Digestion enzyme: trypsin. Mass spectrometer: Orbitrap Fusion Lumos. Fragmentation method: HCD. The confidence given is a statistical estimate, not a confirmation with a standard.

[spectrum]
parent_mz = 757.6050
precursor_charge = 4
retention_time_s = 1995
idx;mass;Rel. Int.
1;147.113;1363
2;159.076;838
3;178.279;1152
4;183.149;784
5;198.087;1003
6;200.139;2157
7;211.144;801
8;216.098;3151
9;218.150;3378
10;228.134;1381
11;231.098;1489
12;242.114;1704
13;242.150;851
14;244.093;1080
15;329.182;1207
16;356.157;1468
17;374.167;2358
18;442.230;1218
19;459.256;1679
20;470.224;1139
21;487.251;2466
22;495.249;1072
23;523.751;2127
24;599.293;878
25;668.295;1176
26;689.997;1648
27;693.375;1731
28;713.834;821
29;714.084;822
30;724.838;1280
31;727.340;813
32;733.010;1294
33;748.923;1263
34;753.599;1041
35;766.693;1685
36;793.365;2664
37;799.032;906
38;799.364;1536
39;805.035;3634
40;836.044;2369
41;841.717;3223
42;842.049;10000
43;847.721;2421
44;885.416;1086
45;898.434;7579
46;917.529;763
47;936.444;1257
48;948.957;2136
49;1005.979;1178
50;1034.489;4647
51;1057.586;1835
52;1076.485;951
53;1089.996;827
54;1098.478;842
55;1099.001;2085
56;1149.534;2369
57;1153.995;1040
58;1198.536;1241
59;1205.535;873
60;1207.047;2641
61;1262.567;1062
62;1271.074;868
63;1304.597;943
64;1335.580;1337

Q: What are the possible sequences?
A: ASTNIQDTEGNTPLHLAC[Carbamidomethyl]DEERVEEAK, almost certain

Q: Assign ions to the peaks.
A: 147.113 -> y1 | 218.150 -> y2 | 495.249 -> y8++ | 1335.580 -> y11 | 668.295 -> y11++ | 724.838 -> y12++ | 793.365 -> y13++ | 898.434 -> y15++ | 599.293 -> y15+++ | 948.957 -> y16++ | 1005.979 -> y17++ | 1034.489 -> y18++ | 689.997 -> y18+++ | 733.010 -> y19+++ | 1149.534 -> y20++ | 766.693 -> y20+++ | 1207.047 -> y21++ | 805.035 -> y21+++ | 1271.074 -> y22++ | 847.721 -> y22+++ | 885.416 -> y23+++ | 159.076 -> b2 | 374.167 -> b4 | 487.251 -> b5 | 200.139 -> y2-H2O | 329.182 -> y3-H2O | 1198.536 -> y21-NH3++ | 1262.567 -> y22-NH3++ | 242.114 -> b3-H2O | 356.157 -> b4-H2O | 470.224 -> b5-NH3 | 459.256 -> a5 | 183.149 -> internal-PL-CO | 198.087 -> internal-TN-H2O | 211.144 -> internal-PL | 216.098 -> internal-TN | 228.134 -> internal-NI | 231.098 -> internal-TE | 242.150 -> internal-IQ | 244.093 -> internal-QD

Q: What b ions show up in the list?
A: b2, b4 and b5.